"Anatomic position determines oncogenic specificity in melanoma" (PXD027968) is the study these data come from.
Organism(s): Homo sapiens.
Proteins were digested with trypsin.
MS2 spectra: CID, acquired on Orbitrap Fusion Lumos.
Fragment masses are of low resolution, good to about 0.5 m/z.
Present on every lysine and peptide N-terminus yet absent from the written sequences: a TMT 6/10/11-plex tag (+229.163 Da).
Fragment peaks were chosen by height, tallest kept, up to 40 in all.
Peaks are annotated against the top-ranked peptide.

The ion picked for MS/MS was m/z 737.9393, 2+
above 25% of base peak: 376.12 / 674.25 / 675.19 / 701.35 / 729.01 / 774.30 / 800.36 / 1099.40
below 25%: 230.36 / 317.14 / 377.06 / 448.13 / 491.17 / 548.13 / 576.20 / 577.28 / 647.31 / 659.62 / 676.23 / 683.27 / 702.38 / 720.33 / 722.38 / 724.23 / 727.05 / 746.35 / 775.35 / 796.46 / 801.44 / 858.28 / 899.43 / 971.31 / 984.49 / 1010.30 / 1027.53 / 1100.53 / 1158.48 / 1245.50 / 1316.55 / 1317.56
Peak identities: y1 376.12; y2 491.17; y4 701.35; y5 800.36; y6 899.43; y7 1027.53; y8 1158.48; b1 317.14; b2 448.13; b3 576.20; b4 675.19; b5 774.30; b7 984.49; b8 1099.40; y4-18 683.27; a3 548.13; a4 647.31; a5 746.35; parent-18^2 729.01; y1+i 377.06; b3+i 577.28; b4+i 676.23; y4+i 702.38; b5+i 775.35; y5+i 801.44; b8+i 1100.53
Likeliest peptide: SMQVVPLDK (prob. 99%)
Formula: C60[13C]8H117N13[15N]2O18S; Precursor error: +0.7 ppm; Explained intensity: 79%; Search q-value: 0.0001; Protein: Guanine nucleotide-binding protein-like 3 (GNL3, Q9BVP2); Protein's organism: Homo sapiens; Order taken from the database: P6-L7